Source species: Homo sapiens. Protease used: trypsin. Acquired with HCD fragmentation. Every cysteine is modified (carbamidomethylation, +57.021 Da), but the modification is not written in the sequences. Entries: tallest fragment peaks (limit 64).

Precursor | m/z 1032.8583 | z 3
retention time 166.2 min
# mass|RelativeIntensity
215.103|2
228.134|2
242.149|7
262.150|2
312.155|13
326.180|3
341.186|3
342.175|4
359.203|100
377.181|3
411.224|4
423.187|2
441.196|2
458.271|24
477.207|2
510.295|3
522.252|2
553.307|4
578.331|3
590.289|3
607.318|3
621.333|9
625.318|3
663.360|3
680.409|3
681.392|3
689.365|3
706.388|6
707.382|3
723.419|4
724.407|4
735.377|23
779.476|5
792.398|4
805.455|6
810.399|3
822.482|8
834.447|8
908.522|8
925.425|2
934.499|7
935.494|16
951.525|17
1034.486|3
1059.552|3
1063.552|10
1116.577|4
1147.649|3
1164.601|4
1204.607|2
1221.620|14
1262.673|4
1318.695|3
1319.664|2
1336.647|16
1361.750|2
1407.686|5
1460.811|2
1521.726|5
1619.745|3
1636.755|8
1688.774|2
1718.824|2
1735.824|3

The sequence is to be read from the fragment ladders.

The 3+ precursor ion, m/z 1032.8583, has neutral mass 3095.553 Da.

y ladder, starting at 19.018 for water plus a proton, read from the C-terminus:
y2 262.150: +243.132 = a mass that would fit D + K, or R + S
y3 359.203: +97.053 = P
y4 458.271: +99.068 = V
y5 621.333: +163.062 = Y
y6 735.377: +114.044 = N
y7 834.447: +99.070 = V
y8 935.494: +101.047 = T
y9 1063.552: +128.058 = Q
y10 1164.601: +101.049 = T
y11 1221.620: +57.019 = G
y12 1336.647: +115.027 = D
y13 1407.686: +71.039 = A
y14 1521.726: +114.040 = N
y15 1636.755: +115.029 = D
y16 1735.824: +99.069 = V
From: last y ion; to: whole peptide (MH+); difference: 1360.74 = an unassigned stretch

b ions read from the N-terminal end; the starting point is a proton (1.007):
b 553.307: +552.300 = an unassigned stretch
b 723.419: +170.112 = a mass that would fit A + V, or G + L/I
b 822.482: +99.063 = V
b 951.525: +129.043 = E
b 1147.649: +196.124 = a mass that would fit P + V
b 1262.673: +115.024 = D
b 1361.750: +99.077 = V
b 1460.811: +99.061 = V

What the steps support is [gap 552.300][gap 170.112]VE[gap 196.124]DVVDNADGTQTVNYVP[gap 243.132]; they leave the rest open.

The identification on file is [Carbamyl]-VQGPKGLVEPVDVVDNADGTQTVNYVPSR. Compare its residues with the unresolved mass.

[Carbamyl]-VQGPK accounts for the 552.300 gap (calc. 552.302).
GL accounts for the 170.112 gap (calc. 170.106).
PV accounts for the 196.124 gap (calc. 196.121).
SR accounts for the 243.132 gap (calc. 243.133).
The peptide's calculated mass is 3095.552 Da.

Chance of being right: 0.90
Other candidates: VQGPK[Carbamyl]GLVEPVDVVDNADGTQTVNYVPSR, 0.05
Labelled peaks, assuming the first: 215.103: VD internal, 262.150: y2, 312.155: PVD internal, 342.175: y3-NH3, 359.203: y3, 377.181: VNY internal, 411.224: PVDV internal, 441.196: EPVD internal, 458.271: y4, 510.295: PVDVV internal, 553.307: b5, 621.333: y5, 625.318: PVDVVD internal, 706.388: b7-NH3, 723.419: b7, 735.377: y6, 805.455: b8-NH3, 822.482: b8, 834.447: y7, 934.499: b9-NH3, 935.494: y8, 951.525: b9, 1063.552: y9, 1147.649: b11, 1164.601: y10, 1221.620: y11, 1262.673: b12, 1336.647: y12, 1361.750: b13, 1407.686: y13, 1460.811: b14, 1521.726: y14, 1636.755: y15, 1735.824: y16